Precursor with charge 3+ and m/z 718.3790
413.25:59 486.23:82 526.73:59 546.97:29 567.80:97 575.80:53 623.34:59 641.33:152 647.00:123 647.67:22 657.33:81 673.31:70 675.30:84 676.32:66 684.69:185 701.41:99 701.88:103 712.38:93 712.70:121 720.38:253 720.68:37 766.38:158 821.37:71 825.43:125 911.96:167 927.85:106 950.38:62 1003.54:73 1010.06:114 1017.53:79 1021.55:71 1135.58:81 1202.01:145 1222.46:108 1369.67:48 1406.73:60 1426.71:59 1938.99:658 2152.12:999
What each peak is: 575.80 (b10^2+) | 623.34 (y11^2+) | 676.32 (b12^2+) | 684.69 (y18^3+) | 701.41 (y6) | 712.38 (parent-18^3+) | 712.70 (parent-17^3+) | 825.43 (y14^2+) | 911.96 (b16^2+) | 1003.54 (y9) | 1017.53 (y18-18^2+) | 1021.55 (b9) | 1938.99 (y17)
Proposed peptide: TIGTMKEFIENSTLKESPK, probability 0.90
Modifications: none | Calculated mass: 2152.1086 Da | Share of listed intensity explained: 36% | Precursor neutral mass: 2152.115 Da

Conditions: Organism(s): Flavobacterium johnsoniae. Conditions of this sample: medium: CYE medium. Digestion protease: trypsin. Instrument of acquisition: timsTOF Pro.